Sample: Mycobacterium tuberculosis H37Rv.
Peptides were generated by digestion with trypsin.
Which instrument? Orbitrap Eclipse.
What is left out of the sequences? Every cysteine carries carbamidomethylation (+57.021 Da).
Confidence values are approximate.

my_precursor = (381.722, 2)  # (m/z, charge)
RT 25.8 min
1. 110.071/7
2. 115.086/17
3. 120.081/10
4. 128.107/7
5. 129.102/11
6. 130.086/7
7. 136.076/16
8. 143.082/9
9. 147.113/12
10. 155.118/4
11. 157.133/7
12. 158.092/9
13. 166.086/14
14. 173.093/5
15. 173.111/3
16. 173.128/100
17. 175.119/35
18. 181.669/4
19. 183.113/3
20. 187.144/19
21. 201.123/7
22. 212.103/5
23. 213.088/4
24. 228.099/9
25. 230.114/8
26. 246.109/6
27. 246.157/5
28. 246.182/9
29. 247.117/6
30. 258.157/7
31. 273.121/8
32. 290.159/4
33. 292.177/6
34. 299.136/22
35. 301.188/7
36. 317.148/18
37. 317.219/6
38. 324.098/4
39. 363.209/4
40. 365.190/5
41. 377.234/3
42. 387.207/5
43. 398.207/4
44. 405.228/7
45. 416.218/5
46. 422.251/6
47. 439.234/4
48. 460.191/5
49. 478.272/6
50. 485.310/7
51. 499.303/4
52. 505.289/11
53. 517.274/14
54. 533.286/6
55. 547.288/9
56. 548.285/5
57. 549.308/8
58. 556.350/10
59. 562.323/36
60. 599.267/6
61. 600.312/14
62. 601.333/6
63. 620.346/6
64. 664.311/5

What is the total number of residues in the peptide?
The peptide has 8 residues.

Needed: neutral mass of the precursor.
The expression (m/z − 1.00728) × 2 evaluates to 761.429 Da.

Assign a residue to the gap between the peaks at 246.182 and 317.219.
It works out to 71.037, which fits alanine (A) (residue mass 71.037).

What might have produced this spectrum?
SISGTAVK - probable, 90%

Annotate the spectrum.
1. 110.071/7 [?]
2. 115.086/17 [?]
3. 120.081/10 [?]
4. 128.107/7 [?]
5. 129.102/11 [y1-H2O+]
6. 130.086/7 [y1-NH3+]
7. 136.076/16 [?]
8. 143.082/9 [?]
9. 147.113/12 [y1+]
10. 155.118/4 [?]
11. 157.133/7 [?]
12. 158.092/9 [?]
13. 166.086/14 [?]
14. 173.093/5 [?]
15. 173.111/3 [?]
16. 173.128/100 [a2+]
17. 175.119/35 [?]
18. 181.669/4 [?]
19. 183.113/3 [b2-H2O+]
20. 187.144/19 [?]
21. 201.123/7 [b2+]
22. 212.103/5 [int(GTA-H2O)]
23. 213.088/4 [?]
24. 228.099/9 [int(SGT-H2O)]
25. 230.114/8 [int(GTA)]
26. 246.109/6 [int(SGT)]
27. 246.157/5 [?]
28. 246.182/9 [y2+]
29. 247.117/6 [?]
30. 258.157/7 [?]
31. 273.121/8 [?]
32. 290.159/4 [?]
33. 292.177/6 [?]
34. 299.136/22 [?]
35. 301.188/7 [?]
36. 317.148/18 [int(SGTA)]
37. 317.219/6 [y3+]
38. 324.098/4 [?]
39. 363.209/4 [?]
40. 365.190/5 [?]
41. 377.234/3 [?]
42. 387.207/5 [?]
43. 398.207/4 [?]
44. 405.228/7 [?]
45. 416.218/5 [?]
46. 422.251/6 [?]
47. 439.234/4 [?]
48. 460.191/5 [?]
49. 478.272/6 [?]
50. 485.310/7 [?]
51. 499.303/4 [?]
52. 505.289/11 [?]
53. 517.274/14 [?]
54. 533.286/6 [?]
55. 547.288/9 [?]
56. 548.285/5 [?]
57. 549.308/8 [?]
58. 556.350/10 [?]
59. 562.323/36 [y6+]
60. 599.267/6 [?]
61. 600.312/14 [?]
62. 601.333/6 [?]
63. 620.346/6 [?]
64. 664.311/5 [?]

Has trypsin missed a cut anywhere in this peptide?
Zero missed sites.

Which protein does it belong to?
Possible lipoprotein LprC (lprC, O86337), residues 24 to 31.

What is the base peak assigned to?
At m/z 173.128: a2+, corresponding to the first 2 residues (SI), charge 1+, minus CO.